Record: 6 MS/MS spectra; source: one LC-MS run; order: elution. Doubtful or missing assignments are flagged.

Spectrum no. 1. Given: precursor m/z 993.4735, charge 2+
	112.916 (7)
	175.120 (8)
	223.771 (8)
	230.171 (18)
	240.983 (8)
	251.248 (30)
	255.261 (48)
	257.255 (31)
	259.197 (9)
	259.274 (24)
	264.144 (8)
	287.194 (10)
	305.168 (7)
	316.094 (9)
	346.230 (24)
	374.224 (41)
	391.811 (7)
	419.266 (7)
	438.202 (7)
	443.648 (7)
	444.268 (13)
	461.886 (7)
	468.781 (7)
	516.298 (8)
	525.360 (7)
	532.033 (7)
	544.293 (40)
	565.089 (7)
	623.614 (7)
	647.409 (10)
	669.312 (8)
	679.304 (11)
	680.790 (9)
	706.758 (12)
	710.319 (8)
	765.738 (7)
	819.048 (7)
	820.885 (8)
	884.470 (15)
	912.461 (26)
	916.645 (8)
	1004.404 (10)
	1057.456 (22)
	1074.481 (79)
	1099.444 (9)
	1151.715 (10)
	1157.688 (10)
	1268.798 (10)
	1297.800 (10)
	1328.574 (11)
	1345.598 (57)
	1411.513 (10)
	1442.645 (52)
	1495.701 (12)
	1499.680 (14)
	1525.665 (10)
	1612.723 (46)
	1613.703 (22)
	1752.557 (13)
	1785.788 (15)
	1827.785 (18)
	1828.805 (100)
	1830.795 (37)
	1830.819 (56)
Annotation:
y(10)	1074.481
y(13)	1345.598
y(14)	1442.645
y(16)	1612.723
b(2)	374.224
b(4)	544.293
b(8)	912.461
a(2)	346.230
y(10)-NH3	1057.456
cleaved tag	230.171
a(8)	884.470
y(15)	1499.680
b(14)	1495.701
y(13)-NH3	1328.574
y(6)	679.304
b(1)	287.194
a(1)	259.197
y(1)	175.120
a(4)	516.298
int(P(ox)GPP(ox)G)	438.202
Candidates:
1) (tmt)-GSP(ox)GPP(ox)GTP(ox)GPQGMQGMR (0.70)
Observed mass: 1984.932 Da

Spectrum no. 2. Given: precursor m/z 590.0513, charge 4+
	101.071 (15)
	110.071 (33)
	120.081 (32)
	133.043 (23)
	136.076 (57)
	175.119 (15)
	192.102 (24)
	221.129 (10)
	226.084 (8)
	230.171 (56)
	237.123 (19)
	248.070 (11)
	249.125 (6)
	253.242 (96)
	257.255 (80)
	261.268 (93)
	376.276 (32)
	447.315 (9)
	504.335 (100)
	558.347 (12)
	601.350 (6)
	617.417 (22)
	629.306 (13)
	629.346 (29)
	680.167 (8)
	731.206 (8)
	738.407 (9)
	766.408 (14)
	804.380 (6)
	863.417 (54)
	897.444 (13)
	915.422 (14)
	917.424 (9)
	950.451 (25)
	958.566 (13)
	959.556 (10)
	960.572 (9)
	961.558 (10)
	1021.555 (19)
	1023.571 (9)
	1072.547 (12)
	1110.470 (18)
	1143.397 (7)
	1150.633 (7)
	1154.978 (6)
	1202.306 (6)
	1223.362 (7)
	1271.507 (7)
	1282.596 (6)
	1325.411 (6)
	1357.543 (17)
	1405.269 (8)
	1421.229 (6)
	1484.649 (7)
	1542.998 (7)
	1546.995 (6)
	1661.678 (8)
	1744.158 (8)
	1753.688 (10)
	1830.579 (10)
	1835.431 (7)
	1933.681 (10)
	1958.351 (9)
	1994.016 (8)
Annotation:
y(3)	504.335
cleaved tag	230.171
immonium H	110.071
y(1)	376.276
b(5)	629.346
immonium C(cam)	133.043
y(4)	617.417
immonium Q	101.071
b(6)	766.408
b(7)	897.444
a(6)	738.407
y(2)	447.315
a(5)	601.350
Candidates:
1) MREIVHMQAGQC(cam)GNQIGAK(tmt) (0.90)
Observed mass: 2356.176 Da; Residues whose order the peaks leave open: M1-V5, Q8-Q15

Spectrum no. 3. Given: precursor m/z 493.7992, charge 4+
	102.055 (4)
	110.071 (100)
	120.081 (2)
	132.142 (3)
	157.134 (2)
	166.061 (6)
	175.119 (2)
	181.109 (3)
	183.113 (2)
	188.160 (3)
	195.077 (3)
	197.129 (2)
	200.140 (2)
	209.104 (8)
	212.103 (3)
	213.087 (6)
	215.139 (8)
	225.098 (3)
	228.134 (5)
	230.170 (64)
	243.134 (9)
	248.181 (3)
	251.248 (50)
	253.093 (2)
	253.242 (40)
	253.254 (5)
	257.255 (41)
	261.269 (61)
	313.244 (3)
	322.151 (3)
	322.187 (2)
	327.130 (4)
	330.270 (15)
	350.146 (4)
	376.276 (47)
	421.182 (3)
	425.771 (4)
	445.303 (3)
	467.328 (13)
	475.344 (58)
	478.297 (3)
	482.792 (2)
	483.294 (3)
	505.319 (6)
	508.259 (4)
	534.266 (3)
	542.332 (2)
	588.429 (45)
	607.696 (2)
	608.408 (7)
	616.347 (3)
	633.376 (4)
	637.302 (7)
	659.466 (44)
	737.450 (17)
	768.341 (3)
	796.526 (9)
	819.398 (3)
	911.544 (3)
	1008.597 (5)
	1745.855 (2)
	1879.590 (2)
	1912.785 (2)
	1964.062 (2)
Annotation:
immonium H	110.071
cleaved tag	230.170
y(2)	475.344
y(1)	376.276
y(3)	588.429
y(4)	659.466
b(4)	737.450
a(1)	330.270
a(2)	467.328
int(LE)	243.134
y(5)	796.526
int(LE-CO)	215.139
int(HA)	209.104
b(3)	608.408
int(PD)	213.087
y(7)	1008.597
int(IN)	228.134
b(5)^2	425.771
int(NPD)	327.130
immonium E	102.055
int(PDH)	350.146
int(PDHA)	421.182
int(PDHAI)	534.266
y(6)	911.544
b(2)-NH3	478.297
int(DH-CO)	225.098
int(HA-CO)	181.109
int(NP)	212.103
int(IN-CO)	200.140
b(6)^2	482.792
int(DH)	253.093
int(HAI)	322.187
Candidates:
1) (tmt)-KHLEINPDHAIVK(tmt) (0.95)
Observed mass: 1971.168 Da; Residues whose order the peaks leave open: K1-L3

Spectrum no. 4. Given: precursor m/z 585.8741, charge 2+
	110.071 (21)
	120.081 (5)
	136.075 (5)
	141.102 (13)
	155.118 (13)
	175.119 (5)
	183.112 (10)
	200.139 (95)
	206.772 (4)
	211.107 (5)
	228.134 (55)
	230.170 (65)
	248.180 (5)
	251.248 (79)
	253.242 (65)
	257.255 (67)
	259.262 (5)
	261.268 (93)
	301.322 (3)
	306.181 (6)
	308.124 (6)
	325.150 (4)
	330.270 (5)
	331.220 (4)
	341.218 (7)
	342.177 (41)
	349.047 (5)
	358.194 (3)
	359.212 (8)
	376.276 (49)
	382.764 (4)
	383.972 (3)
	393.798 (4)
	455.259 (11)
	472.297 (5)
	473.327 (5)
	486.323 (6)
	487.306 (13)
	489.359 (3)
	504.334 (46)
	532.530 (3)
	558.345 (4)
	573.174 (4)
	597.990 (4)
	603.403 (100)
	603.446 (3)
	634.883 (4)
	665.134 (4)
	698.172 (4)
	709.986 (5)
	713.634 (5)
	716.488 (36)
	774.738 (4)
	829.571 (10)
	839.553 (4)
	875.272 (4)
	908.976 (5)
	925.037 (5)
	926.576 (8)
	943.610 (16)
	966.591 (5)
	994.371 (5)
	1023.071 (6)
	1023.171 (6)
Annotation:
y(3)	603.403
a(2)	200.139
cleaved tag	230.170
b(2)	228.134
y(1)	376.276
y(2)	504.334
b(3)	342.177
y(4)	716.488
y(6)	943.610
y(2)-NH3	487.306
b(4)	455.259
y(5)	829.571
int(INL)	341.218
y(2)-H2O	486.323
b(2)-NH3	211.107
b(3)-NH3	325.150
Candidates:
1) NINLIVQK(tmt) (0.99)
Organism: Mytilus galloprovincialis; Observed mass: 1169.734 Da; Residues whose order the peaks leave open: N1-I2

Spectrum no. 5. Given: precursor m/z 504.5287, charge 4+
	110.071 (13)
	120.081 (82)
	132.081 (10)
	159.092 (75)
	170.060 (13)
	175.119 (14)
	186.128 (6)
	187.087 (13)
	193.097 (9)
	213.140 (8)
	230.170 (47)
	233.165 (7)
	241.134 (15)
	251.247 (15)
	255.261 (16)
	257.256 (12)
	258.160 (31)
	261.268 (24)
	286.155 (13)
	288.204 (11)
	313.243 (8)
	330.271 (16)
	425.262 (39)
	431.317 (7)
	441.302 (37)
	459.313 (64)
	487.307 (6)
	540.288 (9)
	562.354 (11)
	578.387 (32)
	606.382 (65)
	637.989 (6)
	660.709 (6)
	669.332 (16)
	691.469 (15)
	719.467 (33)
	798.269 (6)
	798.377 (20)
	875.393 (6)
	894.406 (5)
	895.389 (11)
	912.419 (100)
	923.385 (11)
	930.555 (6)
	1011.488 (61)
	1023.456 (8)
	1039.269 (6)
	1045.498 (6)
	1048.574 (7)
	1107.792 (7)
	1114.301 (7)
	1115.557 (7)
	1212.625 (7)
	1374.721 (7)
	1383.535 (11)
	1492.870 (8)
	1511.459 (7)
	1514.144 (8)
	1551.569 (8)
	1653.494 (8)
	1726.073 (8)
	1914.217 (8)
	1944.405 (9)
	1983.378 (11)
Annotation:
y(7)	912.419
immonium F	120.081
immonium W	159.092
b(3)	606.382
b(2)	459.313
y(8)	1011.488
cleaved tag	230.170
y(3)	425.262
b(2)-H2O	441.302
b(4)	719.467
a(3)	578.387
int(VW-CO)	258.160
y(6)	798.377
a(1)	330.271
y(5)	669.332
a(4)	691.469
y(1)	175.119
immonium H	110.071
int(VW)	286.155
y(7)-NH3	895.389
y(2)	288.204
y(4)	540.288
a(2)	431.317
y(7)-H2O	894.406
Candidates:
1) K(tmt)TFLVWVNEEDHLR (0.98)
Observed mass: 2014.086 Da; Residues whose order the peaks leave open: K1-T2, V5-W6

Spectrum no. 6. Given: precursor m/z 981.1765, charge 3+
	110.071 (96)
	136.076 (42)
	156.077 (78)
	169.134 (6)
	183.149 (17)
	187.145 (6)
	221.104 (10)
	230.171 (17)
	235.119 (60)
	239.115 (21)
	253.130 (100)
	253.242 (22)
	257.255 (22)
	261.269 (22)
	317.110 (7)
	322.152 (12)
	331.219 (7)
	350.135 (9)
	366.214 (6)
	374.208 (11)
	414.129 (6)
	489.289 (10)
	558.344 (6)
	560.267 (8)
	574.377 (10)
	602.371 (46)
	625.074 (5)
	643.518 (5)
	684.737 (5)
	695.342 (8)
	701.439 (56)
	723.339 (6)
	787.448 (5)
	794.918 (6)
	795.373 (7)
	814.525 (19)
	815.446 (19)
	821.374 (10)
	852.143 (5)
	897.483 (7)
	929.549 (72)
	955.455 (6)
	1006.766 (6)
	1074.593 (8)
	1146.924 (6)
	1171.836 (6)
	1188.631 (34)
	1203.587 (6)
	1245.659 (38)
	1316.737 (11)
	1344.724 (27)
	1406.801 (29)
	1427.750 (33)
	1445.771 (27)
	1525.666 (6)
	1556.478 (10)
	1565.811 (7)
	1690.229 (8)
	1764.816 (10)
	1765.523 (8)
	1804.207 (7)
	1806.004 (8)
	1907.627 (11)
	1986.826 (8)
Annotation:
y(2)	253.130
immonium H	110.071
y(1)	156.077
b(7)	929.549
y(2)-H2O	235.119
b(5)	701.439
b(4)	602.371
immonium Y	136.076
b(11)	1245.659
b(10)	1188.631
b(13)-H2O	1427.750
b(13)	1445.771
b(12)	1344.724
int(TH)	239.115
b(6)	814.525
cleaved tag	230.171
int(PIY)	374.208
a(4)	574.377
b(3)	489.289
int(TH-H2O)	221.104
int(YEG)	350.135
b(1)	331.219
int(SGDG)	317.110
int(PIYEGY)	723.339
y(3)	366.214
Candidates:
1) (tmt)-TTGIVLDSGDGVTHTVPIYEGYALPH (0.99)
Observed mass: 2940.508 Da; Residues whose order the peaks leave open: T2-G3, S8-D10, H14-A23

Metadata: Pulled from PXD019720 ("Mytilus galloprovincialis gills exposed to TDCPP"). In terms of species, the sample is from Mytilus galloprovincialis. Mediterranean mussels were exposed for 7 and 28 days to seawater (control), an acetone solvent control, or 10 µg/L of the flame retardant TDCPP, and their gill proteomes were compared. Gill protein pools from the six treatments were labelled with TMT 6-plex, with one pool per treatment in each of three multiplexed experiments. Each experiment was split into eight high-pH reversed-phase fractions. Conditions of this sample: run type: fraction series; material: gills; mixed conditions: control, solvent control (acetone) and TDCPP 10 µg/L at 7 and 28 days; extract: high pH reversed-phase peptide fraction; fraction: fraction 5. The protease here was trypsin. Measured on LTQ Orbitrap Elite.